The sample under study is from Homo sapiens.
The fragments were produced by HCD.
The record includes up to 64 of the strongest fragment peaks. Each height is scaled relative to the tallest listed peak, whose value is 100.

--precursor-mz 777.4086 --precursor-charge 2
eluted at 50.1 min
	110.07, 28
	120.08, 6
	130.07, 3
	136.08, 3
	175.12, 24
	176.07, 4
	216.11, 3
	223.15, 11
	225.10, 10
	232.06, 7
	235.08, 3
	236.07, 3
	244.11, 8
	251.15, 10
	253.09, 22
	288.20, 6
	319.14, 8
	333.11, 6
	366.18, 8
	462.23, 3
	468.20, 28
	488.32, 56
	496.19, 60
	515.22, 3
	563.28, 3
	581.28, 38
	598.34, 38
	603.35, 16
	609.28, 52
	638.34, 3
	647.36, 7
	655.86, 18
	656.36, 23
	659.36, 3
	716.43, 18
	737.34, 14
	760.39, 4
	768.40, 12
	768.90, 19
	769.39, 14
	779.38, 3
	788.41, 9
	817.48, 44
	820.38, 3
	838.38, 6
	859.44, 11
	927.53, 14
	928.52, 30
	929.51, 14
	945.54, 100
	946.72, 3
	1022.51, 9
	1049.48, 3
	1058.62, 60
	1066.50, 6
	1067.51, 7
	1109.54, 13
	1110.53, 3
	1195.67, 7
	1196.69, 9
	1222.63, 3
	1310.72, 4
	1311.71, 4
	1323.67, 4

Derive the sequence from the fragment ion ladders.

The 2+ precursor at m/z 777.4086 corresponds to a neutral mass of 1552.803 Da.

From a start of water plus a proton (19.018), the y ions read from the C-terminal end:
y1 175.12: +156.10 = R
y2 288.20: +113.08 = L/I
y4 488.32: +200.12 = a gap that could be L/I + S, or T + V
y5 603.35: +115.03 = D
y6 716.43: +113.08 = L/I
y7 817.48: +101.05 = T
y8 945.54: +128.06 = Q
y9 1058.62: +113.08 = L/I
y10 1195.67: +137.05 = H
The gap from the last y ion to the whole peptide (MH+) is 358.14, which corresponds to a gap (residues unknown)

Beginning at a proton (1.007), read the b ions from the N-terminus:
b2 244.11: +243.10 = a gap that could be D + K, or D + Q, or E + N, or G + W
b4 496.19: +252.08 = a gap that could be D + H
b5 609.28: +113.09 = L/I
b6 737.34: +128.06 = Q
b7 838.38: +101.04 = T
b9 1066.50: +228.12 = a gap that could be D + L/I, or E + V

Between the cleavages of b 244.11 and y 1195.67, by the precursor mass: 115.04 = D

These steps get as far as [243.10]DHLQTLD[200.12]LR, leaving the gaps open. Read L as L or I.

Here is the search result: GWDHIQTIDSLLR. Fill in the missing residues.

243.10 = GW (calculated 243.101)
200.12 = SL (calculated 200.116)
Total: 1552.800 Da calculated, 1552.803 Da from the precursor.

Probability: 0.99
Annotation: {"110.07": "Imm-H", "175.12": "y(1)", "216.11": "a(2)", "223.15": "HI-CO internal", "225.10": "DH-CO internal", "244.11": "b(2)", "251.15": "HI internal", "253.09": "DH internal", "288.20": "y(2)", "366.18": "DHI internal", "468.20": "a(4)", "488.32": "y(4)", "496.19": "b(4)", "581.28": "a(5)", "598.34": "y(10)(2+)", "603.35": "y(5)", "609.28": "b(5)", "655.86": "y(11)(2+)", "656.36": "y(11)(2+) M+1", "716.43": "y(6)", "737.34": "b(6)", "768.40": "precursor-H2O(2+)", "768.90": "precursor-NH3(2+)", "817.48": "y(7)", "820.38": "b(7)-H2O", "838.38": "b(7)", "927.53": "y(8)-H2O", "945.54": "y(8)", "1058.62": "y(9)", "1066.50": "b(9)", "1067.51": "b(9) M+1", "1195.67": "y(10)"}